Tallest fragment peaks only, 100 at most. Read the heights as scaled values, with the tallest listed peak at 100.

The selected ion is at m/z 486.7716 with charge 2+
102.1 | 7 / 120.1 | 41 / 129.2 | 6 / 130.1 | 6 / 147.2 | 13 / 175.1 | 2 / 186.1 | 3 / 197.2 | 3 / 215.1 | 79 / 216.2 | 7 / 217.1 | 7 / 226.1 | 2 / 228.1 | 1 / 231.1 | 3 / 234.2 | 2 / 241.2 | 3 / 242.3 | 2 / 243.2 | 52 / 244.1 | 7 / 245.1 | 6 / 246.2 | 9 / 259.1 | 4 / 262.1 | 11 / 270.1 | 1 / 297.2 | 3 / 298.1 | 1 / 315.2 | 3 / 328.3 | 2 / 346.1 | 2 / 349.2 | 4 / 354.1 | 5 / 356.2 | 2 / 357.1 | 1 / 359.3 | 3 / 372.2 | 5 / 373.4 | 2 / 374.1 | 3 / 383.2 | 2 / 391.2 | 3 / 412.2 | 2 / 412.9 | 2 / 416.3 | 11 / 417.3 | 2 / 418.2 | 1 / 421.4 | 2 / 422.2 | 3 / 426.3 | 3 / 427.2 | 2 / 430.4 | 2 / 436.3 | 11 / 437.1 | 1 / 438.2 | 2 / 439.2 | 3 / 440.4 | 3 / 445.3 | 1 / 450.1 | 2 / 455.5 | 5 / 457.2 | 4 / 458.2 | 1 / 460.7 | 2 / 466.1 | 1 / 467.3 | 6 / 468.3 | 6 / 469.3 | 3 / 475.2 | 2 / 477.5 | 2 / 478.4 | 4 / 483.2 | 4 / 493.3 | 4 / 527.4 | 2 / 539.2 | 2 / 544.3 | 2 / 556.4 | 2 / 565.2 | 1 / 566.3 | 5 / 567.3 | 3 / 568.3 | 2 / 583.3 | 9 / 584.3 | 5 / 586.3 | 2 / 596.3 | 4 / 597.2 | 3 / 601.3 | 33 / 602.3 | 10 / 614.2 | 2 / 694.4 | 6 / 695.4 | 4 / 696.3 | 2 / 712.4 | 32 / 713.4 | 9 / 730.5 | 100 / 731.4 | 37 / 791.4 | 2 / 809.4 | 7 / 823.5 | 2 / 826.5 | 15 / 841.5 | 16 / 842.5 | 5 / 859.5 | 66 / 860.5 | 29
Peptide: IEEGQGLVK
Posterior probability: 99%
Close rivals: none found
PTMs: none | Chemical formula: C42H73N11O15 | Mass error: -0.1 ppm | Cleavages seen: 8 of 8 | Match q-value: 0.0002 | Taxon: Ruminiclostridium cellulolyticum | Order not shown by the fragments: none
Annotation:
| m/z | ion |
|---|---|
| 129.2 | y_1-H2O |
| 147.2 | y_1 |
| 215.1 | a_2 |
| 243.2 | b_2 |
| 246.2 | y_2 |
| 354.1 | b_3-H2O |
| 359.3 | y_3 |
| 372.2 | b_3 |
| 416.3 | y_4 |
| 417.3 | y_4 isotope |
| 527.4 | y_5-NH3 |
| 544.3 | y_5 |
| 596.3 | b_6-H2O |
| 601.3 | y_6 |
| 602.3 | y_6 isotope |
| 614.2 | b_6 |
| 730.5 | y_7 |
| 731.4 | y_7 isotope |
| 826.5 | b_8 |
| 841.5 | y_8-H2O |
| 859.5 | y_8 |
| 860.5 | y_8 isotope |

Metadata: Digestion protease: trypsin. Instrument = LTQ Orbitrap Elite; fragmentation = HCD. Fragments were measured at unit resolution, so match them within 0.5 m/z.